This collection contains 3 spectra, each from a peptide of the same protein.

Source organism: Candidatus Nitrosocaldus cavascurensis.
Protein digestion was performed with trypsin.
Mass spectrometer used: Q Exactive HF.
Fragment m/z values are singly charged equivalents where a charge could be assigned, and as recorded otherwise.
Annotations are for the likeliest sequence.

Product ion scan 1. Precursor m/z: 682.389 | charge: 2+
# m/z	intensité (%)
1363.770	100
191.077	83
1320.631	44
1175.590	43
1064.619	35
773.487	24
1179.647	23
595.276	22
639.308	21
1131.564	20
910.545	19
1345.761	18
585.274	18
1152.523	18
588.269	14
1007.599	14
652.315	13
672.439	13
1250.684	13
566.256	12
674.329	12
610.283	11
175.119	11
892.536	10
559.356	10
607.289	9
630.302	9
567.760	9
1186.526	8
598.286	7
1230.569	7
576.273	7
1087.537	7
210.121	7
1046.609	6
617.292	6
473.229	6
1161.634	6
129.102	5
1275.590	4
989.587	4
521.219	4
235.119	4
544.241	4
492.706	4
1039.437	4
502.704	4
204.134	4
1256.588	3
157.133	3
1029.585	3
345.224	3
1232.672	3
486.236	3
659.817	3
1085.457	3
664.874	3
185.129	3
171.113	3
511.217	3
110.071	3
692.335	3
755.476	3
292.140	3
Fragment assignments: 175.119: y1, 345.224: y3, 559.356: y5, 672.439: y6, 773.487: y7, 910.545: y8, 1007.599: y9, 1064.619: y10, 1179.647: y11, 1250.684: y12, 185.129: b2, 692.335: b7, 755.476: y7-H2O, 892.536: y8-H2O, 989.587: y9-H2O, 1046.609: y10-H2O, 1161.634: y11-H2O, 1232.672: y12-H2O, 674.329: b7-H2O, 157.133: a2, 1363.770: parent, 292.140: internal GPH, 110.071: imm H
First choice: LADGPHTITIAVR
Estimated probability: 0.99

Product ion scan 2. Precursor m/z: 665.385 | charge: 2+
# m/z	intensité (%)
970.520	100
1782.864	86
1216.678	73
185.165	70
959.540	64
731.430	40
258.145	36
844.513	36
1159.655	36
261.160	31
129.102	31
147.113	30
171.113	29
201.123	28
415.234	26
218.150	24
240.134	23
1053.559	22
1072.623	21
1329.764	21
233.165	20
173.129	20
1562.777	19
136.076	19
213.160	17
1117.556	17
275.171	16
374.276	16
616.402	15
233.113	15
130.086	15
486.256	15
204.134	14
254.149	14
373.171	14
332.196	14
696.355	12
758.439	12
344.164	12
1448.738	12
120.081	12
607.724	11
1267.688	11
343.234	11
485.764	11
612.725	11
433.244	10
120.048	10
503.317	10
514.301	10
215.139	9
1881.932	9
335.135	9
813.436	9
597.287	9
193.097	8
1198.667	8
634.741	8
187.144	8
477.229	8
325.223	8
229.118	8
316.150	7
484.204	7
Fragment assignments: 147.113: y1, 374.276: y3, 503.317: y4, 616.402: y5, 731.430: y6, 844.513: y7, 959.540: y8, 1072.623: y9, 1159.655: y10, 1216.678: y11, 171.113: b2, 258.145: b3, 486.256: b5, 129.102: y1-H2O, 130.086: y1-NH3, 1198.667: y11-H2O, 240.134: b3-H2O, 696.355: b7-H2O, 1329.764: parent, 316.150: internal SLD, 373.171: internal GSLD
First choice: IGSLDIDLEKVK
Estimated probability: 0.99

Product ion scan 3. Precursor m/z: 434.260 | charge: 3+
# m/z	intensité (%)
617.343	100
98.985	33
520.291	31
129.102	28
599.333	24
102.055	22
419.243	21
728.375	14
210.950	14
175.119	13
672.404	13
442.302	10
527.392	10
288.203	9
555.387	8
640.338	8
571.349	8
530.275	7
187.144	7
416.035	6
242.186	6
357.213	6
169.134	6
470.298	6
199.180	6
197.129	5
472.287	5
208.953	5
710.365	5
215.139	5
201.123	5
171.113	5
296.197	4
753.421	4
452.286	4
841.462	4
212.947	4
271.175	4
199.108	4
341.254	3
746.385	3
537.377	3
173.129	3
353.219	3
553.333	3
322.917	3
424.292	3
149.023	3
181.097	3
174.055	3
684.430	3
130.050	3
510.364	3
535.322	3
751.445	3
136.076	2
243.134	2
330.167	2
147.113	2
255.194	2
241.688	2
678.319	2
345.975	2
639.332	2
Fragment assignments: 175.119: y1, 288.203: y2, 419.243: y3, 520.291: y4, 617.343: y5, 746.385: y6, 242.186: b2, 341.254: b3, 442.302: b4, 555.387: b5, 684.430: b6, 271.175: y2-NH3, 599.333: y5-H2O, 728.375: y6-H2O, 841.462: y7-H2O, 424.292: b4-H2O, 537.377: b5-H2O, 527.392: a5, 171.113: internal PT-CO, 173.129: internal VT-CO, 181.097: internal PT-H2O, 187.144: internal TI-CO, 197.129: internal TI-H2O, 199.108: internal PT, 201.123: internal VT, 215.139: internal TI, 243.134: internal IE, 102.055: imm E
First choice: LKVTIEPTMLR
Estimated probability: 0.99

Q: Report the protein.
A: Putative subtilase family protein (NCAV_0189, A0A2K5AP55).